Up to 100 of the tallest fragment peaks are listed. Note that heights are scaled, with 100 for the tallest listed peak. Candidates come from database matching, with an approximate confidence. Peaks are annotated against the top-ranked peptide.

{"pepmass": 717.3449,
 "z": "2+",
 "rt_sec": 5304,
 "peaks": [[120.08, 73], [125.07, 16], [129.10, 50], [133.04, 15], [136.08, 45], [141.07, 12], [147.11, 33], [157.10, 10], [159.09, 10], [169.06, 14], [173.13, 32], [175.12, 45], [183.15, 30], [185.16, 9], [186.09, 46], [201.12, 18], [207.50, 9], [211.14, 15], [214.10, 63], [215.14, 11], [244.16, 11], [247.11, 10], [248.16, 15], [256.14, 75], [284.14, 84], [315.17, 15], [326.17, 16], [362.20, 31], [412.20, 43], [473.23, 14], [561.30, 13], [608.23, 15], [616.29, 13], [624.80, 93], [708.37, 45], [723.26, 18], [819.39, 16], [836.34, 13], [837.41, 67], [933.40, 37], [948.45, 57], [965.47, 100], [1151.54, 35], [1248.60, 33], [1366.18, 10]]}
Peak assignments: [(120.08, "F immonium"), (129.10, "y1-H2O"), (147.11, "y1"), (159.09, "W immonium"), (169.06, "b2-NH3"), (186.09, "b2"), (248.16, "y2"), (256.14, "int(PW-CO)"), (284.14, "int(PW)"), (362.20, "y3"), (412.20, "int(PWQ)"), (473.23, "y4-NH3"), (561.30, "y5"), (616.29, "y10-NH3(2+)"), (624.80, "y10(2+)"), (708.37, "y6"), (819.39, "y7-H2O"), (837.41, "y7"), (948.45, "y8-NH3"), (965.47, "y8"), (1151.54, "y9"), (1248.60, "y10")]
Proposed peptides:
1. ANPWQEFAQNTK [secure]
Mods: none | Error: +1.2 ppm | Backbone bonds with an ion: 9 of 11 | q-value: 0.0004

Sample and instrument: Protein cleavage by trypsin. Spectra were acquired on Q Exactive HF.